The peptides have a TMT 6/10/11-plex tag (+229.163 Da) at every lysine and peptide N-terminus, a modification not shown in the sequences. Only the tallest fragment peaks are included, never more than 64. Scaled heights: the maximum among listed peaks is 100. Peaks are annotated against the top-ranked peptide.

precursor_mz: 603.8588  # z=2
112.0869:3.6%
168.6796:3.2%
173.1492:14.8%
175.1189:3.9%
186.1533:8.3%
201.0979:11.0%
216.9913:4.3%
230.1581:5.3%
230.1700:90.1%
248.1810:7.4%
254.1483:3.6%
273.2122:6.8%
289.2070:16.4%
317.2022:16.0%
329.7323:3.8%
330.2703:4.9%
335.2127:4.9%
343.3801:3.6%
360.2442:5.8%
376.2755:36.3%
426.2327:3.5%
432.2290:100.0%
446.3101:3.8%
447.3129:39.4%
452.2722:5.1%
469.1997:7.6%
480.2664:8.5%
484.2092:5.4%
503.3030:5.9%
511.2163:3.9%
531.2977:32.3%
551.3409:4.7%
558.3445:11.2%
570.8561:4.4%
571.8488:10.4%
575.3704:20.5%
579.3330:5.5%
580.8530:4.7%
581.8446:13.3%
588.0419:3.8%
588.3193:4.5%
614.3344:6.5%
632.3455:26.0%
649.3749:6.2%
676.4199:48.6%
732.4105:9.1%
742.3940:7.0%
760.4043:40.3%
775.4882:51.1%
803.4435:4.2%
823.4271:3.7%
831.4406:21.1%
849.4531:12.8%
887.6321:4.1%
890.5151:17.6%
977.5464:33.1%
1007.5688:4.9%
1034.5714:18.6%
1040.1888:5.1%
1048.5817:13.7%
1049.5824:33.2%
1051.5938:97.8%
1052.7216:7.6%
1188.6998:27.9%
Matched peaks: 230.1700 (tag ion), 289.2070 (a1), 317.2022 (b1), 376.2755 (y1), 432.2290 (b2), 447.3129 (y2), 503.3030 (a3), 531.2977 (b3), 558.3445 (y3-NH3), 575.3704 (y3), 614.3344 (b4-H2O), 632.3455 (b4), 676.4199 (y4), 732.4105 (a5), 742.3940 (b5-H2O), 760.4043 (b5), 775.4882 (y5), 803.4435 (a6), 831.4406 (b6), 890.5151 (y6)
Candidate peptides:
#1 SDVTQAK 99%
Modified residues: only the fixed ones
Share of listed intensity explained: 57%
Backbone bonds with an ion: 6 of 6
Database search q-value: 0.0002
Measured neutral mass: 1205.703 Da

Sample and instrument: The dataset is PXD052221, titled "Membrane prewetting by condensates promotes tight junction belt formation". Sample organism: Canis lupus familiaris. The sample was digested using trypsin. The data come from Orbitrap Fusion Lumos.